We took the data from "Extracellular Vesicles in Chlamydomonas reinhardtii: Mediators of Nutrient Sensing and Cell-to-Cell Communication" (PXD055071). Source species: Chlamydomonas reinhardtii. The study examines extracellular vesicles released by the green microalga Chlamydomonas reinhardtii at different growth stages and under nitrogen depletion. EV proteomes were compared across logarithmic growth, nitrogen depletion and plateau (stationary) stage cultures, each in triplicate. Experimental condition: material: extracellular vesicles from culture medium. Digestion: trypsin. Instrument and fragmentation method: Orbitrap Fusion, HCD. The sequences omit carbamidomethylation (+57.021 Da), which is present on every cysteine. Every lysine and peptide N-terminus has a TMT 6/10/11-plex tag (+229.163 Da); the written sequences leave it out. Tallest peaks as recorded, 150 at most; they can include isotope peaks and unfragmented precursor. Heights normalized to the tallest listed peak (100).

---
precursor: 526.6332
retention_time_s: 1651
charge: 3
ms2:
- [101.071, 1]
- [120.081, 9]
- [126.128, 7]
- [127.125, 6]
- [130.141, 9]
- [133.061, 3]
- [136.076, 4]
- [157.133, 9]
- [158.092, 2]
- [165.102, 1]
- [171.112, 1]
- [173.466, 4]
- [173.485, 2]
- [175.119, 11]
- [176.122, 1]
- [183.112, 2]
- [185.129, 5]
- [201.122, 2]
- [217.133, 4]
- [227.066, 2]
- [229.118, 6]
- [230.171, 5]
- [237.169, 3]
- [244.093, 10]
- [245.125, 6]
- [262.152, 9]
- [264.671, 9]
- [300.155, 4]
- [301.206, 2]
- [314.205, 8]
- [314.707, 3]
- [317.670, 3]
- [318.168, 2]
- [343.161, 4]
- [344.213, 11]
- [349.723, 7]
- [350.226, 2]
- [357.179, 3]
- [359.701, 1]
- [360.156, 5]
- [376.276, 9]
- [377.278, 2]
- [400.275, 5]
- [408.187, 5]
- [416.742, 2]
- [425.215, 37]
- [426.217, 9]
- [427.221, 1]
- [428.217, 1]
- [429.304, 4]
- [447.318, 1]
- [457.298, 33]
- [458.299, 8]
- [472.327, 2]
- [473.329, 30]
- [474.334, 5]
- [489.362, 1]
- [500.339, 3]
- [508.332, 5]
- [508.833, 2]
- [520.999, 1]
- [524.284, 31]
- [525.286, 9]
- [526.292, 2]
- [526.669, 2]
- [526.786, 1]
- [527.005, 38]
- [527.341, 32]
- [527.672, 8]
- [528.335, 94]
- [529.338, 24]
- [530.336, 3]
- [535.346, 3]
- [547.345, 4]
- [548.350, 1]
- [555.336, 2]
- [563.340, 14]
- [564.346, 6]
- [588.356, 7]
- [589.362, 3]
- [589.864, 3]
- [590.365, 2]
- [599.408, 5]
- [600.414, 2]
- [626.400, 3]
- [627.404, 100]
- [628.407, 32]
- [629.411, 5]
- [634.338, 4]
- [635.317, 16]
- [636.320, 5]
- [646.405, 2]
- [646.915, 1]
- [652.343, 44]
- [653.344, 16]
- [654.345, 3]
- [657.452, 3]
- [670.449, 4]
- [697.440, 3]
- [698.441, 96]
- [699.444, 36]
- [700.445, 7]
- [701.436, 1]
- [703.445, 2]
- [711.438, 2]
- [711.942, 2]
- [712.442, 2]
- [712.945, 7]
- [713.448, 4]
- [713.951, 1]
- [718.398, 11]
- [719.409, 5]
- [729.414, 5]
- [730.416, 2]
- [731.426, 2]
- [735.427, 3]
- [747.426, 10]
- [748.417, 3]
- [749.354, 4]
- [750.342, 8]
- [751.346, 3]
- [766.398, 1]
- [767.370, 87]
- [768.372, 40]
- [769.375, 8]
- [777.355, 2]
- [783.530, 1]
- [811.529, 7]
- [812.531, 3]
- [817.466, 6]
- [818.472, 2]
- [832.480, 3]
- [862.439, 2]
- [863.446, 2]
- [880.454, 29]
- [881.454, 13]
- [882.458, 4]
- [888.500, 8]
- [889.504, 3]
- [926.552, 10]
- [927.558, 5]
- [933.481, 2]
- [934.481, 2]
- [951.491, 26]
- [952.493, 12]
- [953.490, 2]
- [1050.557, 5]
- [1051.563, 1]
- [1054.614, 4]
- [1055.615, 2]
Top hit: NLAVAIDQVYSR
ID confidence: 0.99
Elemental formula: C67[13C]4H117N18[15N]O21; Calculated monoisotopic mass: 1576.8776 Da; Mass error: +0.1 ppm; Bonds covered: 11 of 11; Taxon: Chlamydomonas reinhardtii; Order taken from the database: none
Interpreted peaks: {"627.40": "b4", "698.44": "b5", "528.34": "b3", "767.37": "y6", "652.34": "y5", "768.37": "y6 iso1", "425.22": "y3", "699.44": "b5 iso1", "457.30": "b2", "628.41": "b4 iso1", "524.28": "y4", "880.45": "y7", "951.49": "y8", "529.34": "b3 iso1", "635.32": "y5-NH3", "653.34": "y5 iso1", "881.45": "y7 iso1", "952.49": "y8 iso1", "175.12": "y1", "344.21": "b1", "244.09": "internal DQ", "926.55": "b7", "130.14": "reporter", "157.13": "internal LA-CO", "426.22": "y3 iso1", "262.15": "y2", "525.29": "y4 iso1", "750.34": "y6-NH3", "769.38": "y6 iso2", "458.30": "b2 iso1", "811.53": "b6", "700.45": "b5 iso2", "126.13": "reporter", "229.12": "internal ID", "127.13": "reporter", "245.13": "y2-NH3", "636.32": "y5-NH3 iso1", "1050.56": "y9", "629.41": "b4 iso2", "599.41": "a4", "927.56": "b7 iso1", "408.19": "y3-NH3", "185.13": "internal LA", "230.17": "cleaved tag", "136.08": "Imm-Y", "429.30": "a2", "882.46": "y7 iso2", "343.16": "internal DQV", "300.16": "internal AID", "749.35": "y6-H2O", "1054.61": "b8", "670.45": "a5", "634.34": "y5-H2O", "500.34": "a3", "530.34": "b3 iso2", "357.18": "internal IDQ", "751.35": "y6-NH3 iso1", "317.67": "y5-H2O++", "812.53": "b6 iso1", "654.35": "y5 iso2", "1055.62": "b8 iso1", "158.09": "y1-NH3", "933.48": "y8-H2O", "600.41": "a4 iso1", "934.48": "y8-H2O iso1", "953.49": "y8 iso2", "862.44": "y7-H2O", "526.29": "y4 iso2", "201.12": "internal ID-CO", "171.11": "internal AV", "427.22": "y3 iso2", "101.07": "Imm-Q", "1051.56": "y9 iso1", "428.22": "internal AIDQ", "783.53": "a6", "176.12": "y1 iso1"}